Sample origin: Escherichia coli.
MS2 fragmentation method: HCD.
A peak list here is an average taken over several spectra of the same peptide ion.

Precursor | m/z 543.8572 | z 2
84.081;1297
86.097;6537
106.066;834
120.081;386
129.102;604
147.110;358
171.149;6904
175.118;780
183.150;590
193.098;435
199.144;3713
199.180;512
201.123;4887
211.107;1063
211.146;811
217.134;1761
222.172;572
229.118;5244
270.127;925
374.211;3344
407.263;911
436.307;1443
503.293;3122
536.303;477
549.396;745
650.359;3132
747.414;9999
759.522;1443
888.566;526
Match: VVEPLITLAK[Label:2H(4)], probability 0.99
PTMs: a SILAC label on K10 | Formula: C51H87[2H]4N11O14 | Monoisotopic mass: 1085.6998 Da | Backbone bonds with an ion: 5 of 9 | Species: Escherichia coli | Order taken from the database: P4-L5, T7-L8, A9-K10
Explained peaks:
171.149 a2
86.097 imm L/I
199.144 b2
436.307 y4
759.522 y7
549.396 y5
222.172 y2
888.566 y8